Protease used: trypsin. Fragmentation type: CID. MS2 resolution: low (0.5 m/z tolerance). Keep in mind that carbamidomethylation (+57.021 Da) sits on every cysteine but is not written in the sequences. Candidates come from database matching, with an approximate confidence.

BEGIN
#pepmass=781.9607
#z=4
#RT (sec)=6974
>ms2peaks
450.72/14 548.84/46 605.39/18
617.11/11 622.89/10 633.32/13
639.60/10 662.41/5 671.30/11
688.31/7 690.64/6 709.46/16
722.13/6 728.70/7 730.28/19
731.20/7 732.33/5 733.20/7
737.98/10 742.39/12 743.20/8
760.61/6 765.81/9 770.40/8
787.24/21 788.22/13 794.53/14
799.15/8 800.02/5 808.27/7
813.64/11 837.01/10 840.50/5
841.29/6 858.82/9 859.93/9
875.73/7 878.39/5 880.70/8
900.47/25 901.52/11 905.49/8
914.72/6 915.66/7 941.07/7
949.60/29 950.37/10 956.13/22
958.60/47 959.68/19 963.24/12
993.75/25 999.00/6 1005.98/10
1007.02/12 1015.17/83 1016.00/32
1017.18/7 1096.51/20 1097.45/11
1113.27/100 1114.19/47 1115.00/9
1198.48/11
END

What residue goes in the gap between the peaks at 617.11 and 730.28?
Between the peaks lies a gap of 113.17, matching leucine or isoleucine (L/I), for which the residue mass is 113.08.

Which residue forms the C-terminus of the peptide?
Lysine [K].

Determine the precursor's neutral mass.
Subtract 1.00728 from the m/z and multiply the result by 4: 3123.814 Da.

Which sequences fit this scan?
LRALDFTQWLMVLKISLPVIGLDELLK 0.99

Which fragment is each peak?
450.72: y8^2+ | 548.84: y10^2+ | 605.39: y11^2+ | 617.11: y5 | 622.89: b10^2+ | 709.46: b18^3+ | 730.28: y6 | 731.20: y6 isotope | 737.98: b12^2+ | 770.40: y7-NH3 or y20^3+ | 787.24: y7 | 788.22: y7 isotope | 794.53: b13^2+ | 837.01: b22^3+ | 858.82: b14^2+ | 875.73: y16^2+ | 900.47: y8 | 901.52: y8 isotope | 941.07: y17^2+ | 949.60: b16-H2O^2+ | 958.60: b16^2+ | 993.75: b26^3+ | 1005.98: b17-H2O^2+ | 1015.17: b17^2+ | 1096.51: y10 | 1097.45: y10 isotope | 1113.27: b19^2+ | 1198.48: b21^2+

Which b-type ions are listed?
b10, b12, b13, b14, b16, b17, b18, b19, b21, b22 and b26.